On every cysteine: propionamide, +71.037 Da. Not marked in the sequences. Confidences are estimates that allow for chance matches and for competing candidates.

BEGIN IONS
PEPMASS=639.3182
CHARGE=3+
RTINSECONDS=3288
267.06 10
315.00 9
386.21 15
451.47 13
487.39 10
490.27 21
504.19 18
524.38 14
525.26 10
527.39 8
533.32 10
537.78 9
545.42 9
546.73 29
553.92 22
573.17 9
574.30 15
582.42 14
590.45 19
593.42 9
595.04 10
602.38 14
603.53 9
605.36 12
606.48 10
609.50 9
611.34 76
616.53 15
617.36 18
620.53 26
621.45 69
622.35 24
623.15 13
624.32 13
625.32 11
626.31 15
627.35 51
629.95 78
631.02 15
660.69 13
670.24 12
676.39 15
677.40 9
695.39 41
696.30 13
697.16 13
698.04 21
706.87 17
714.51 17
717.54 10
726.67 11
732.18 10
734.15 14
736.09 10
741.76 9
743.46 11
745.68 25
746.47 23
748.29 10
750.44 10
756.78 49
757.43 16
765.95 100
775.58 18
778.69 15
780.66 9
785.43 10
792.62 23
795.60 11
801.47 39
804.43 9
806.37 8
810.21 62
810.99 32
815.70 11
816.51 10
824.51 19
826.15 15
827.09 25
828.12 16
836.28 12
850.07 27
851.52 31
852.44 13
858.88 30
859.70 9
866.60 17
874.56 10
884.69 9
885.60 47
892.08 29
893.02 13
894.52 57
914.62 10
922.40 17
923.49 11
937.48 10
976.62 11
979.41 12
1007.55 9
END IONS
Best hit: GAADAPLVEIGM(ox)GTLDQNK
Match confidence: very strong
Matched intensity: 31%; Measured neutral mass: 1914.933 Da; Stretches of unproven order: G1-A2, L7-V8, M12-T14, D16-N18
Identified fragments:
315.00  b4
386.21  b5
490.27  y9^2
504.19  y4
546.73  y10^2
611.34  y11^2
617.36  y5
695.39  b8
696.30  b8 iso1
706.87  b15^2
717.54  y13^2
765.95  y14^2
801.47  y15^2
824.51  b9
858.88  y16^2
885.60  b18^2
894.52  y17^2
922.40  y8
923.49  y8 iso1
937.48  b10
979.41  y9

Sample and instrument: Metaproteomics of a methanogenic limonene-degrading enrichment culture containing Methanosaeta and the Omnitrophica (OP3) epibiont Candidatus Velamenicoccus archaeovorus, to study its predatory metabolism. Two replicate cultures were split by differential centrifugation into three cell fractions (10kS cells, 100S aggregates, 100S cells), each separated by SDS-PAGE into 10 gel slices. The sample: run type: fraction series; organism: Methanosaeta and Candidatus Velamenicoccus archaeovorus (enrichment culture); material: cells; medium: methanogenic medium with limonene as carbon source; extract: 10 000 S pellet (10kS cells); fraction: gel slice 04. The digest was prepared with trypsin. The peptide ions were fragmented by CID; the mass spectrometer was LTQ Orbitrap Velos. MS2 resolution: low (0.5 m/z tolerance).